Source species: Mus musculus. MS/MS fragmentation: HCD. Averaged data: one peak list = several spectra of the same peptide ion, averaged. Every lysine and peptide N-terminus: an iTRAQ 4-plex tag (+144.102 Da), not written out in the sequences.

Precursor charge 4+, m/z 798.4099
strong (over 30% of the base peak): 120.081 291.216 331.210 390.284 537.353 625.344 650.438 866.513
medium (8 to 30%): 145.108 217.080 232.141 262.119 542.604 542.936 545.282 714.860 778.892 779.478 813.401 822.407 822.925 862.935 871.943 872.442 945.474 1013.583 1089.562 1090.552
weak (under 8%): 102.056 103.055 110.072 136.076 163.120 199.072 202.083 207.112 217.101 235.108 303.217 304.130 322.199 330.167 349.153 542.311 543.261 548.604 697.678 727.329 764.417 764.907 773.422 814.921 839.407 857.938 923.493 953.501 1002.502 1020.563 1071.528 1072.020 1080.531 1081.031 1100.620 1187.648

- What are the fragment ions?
  291.216 is y1 +K, 390.284 is y2 +V, 537.353 is y3 +F, 650.438 is y4 +L, 779.478 is y5 +E, 866.513 is y6 +S, 1013.583 is y7 +F, 1100.620 is y8 +S, 1187.648 is y9 +S, 232.141 is b1 +S, 331.210 is b2 +V, 542.311 is b4 +PN, 1089.562 is b8, 545.282 is b8^2, 714.860 is b11^2 +PNQ, 778.892 is b12^2 +Q, 822.407 is b13^2 +S, 871.943 is b14^2 +V, 945.474 is b15^2 +F, 1002.502 is b16^2 +N, 625.344 is b5-98, 773.422 is b13-98^2, 813.401 is b13-18^2, 862.935 is b14-18^2, 953.501 is b16-98^2, 1080.531 is b18-18^2, 303.217 is a2, 199.072 is int(SE-18), 202.083 is int(NS), 207.112 is int(SF-28), 217.080 is int(SE), 217.101 is int(SF-18), 235.108 is int(SF), 262.119 is int(FN), 330.167 is int(SEL), 349.153 is int(FNS), 102.056 is immonium E, 120.081 is immonium F, 145.108 is whole tag, 872.442 is b14^2+i, 1081.031 is b18-18^2+i, 1090.552 is b8+i

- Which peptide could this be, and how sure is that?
  1. SVPNT[Phospho]PLRPNQQSVFNSSFSELFVK [high]